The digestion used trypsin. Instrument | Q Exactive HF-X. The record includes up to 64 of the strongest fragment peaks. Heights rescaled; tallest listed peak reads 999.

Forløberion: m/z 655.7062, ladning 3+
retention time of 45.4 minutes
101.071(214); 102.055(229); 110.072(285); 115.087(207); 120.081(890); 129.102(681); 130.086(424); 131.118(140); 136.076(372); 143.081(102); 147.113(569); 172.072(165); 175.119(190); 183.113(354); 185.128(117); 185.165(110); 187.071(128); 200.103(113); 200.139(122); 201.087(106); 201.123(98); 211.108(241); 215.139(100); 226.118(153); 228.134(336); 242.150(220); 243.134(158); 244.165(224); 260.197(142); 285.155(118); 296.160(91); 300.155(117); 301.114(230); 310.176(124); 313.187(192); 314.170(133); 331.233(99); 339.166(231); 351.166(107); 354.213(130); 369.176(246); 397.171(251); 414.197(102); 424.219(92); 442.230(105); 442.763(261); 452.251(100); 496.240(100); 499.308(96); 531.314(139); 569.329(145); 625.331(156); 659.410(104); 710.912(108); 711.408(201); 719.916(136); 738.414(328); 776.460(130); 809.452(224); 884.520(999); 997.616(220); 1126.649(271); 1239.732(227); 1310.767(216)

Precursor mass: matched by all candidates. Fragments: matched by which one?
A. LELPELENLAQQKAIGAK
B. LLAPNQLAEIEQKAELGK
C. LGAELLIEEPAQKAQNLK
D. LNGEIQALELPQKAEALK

LNGEIQALELPQKAEALK, option D. Counting the matched b and y ions gives 2 for A, 1 for B, 3 for C and 16 for D.

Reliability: secure, 99%
Annotation:
- 101.07: Q immonium
- 102.06: E immonium
- 129.10: y1-H2O
- 130.09: y1-NH3
- 147.11: y1
- 172.07: internal NG
- 185.13: internal AL
- 187.07: internal GE
- 200.10: internal QA
- 200.14: a2
- 201.09: internal AE
- 211.11: b2-NH3
- 215.14: internal EI-CO
- 226.12: internal PQ
- 228.13: b2
- 242.15: internal IQ
- 243.13: internal EI
- 260.20: y2
- 285.16: b3
- 296.16: internal ALE-H2O
- 300.16: internal GEI
- 301.11: internal NGE
- 313.19: internal IQA
- 314.17: internal ALE
- 331.23: y3
- 354.21: internal PQK
- 397.17: b4-NH3
- 414.20: b4
- 442.23: internal EIQA
- 442.76: y8(2+)
- 499.31: y9(2+)
- 531.31: y5
- 625.33: internal PQKAEA
- 659.41: y6
- 710.91: y13-H2O(2+)
- 711.41: y13-NH3(2+)
- 719.92: y13(2+)
- 776.46: y14(2+)
- 884.52: y8
- 1126.65: y10
- 1239.73: y11
- 1310.77: y12